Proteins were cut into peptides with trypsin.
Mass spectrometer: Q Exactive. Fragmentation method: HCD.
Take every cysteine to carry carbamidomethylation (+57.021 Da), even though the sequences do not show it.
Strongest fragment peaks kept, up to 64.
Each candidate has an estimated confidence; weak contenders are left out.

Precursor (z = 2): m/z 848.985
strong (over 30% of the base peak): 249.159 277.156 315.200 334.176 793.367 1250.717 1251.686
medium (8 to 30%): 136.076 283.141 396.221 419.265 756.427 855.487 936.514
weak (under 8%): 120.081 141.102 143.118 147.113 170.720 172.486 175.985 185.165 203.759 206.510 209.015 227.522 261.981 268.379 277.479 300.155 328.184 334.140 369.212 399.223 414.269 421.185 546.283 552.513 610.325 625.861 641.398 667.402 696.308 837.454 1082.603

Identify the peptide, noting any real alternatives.
YLGLPANLVDLNVPAK
Confidence in the match: very high, 99%

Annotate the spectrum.
136.076 imm(Y) | 147.113 y1 | 249.159 a2 | 277.156 b2 | 283.141 int. PAN | 315.200 y3 | 328.184 int. LVD | 334.176 b3 | 396.221 int. LPAN | 414.269 y4 | 625.861 y12^2 | 641.398 y6 | 756.427 y7 | 855.487 y8 | 1082.603 y10 | 1250.717 y12

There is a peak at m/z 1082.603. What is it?
The ion y10 gives the peak at m/z 1082.603; it corresponds to the last 10 residues (NLVDLNVPAK), charge 1+.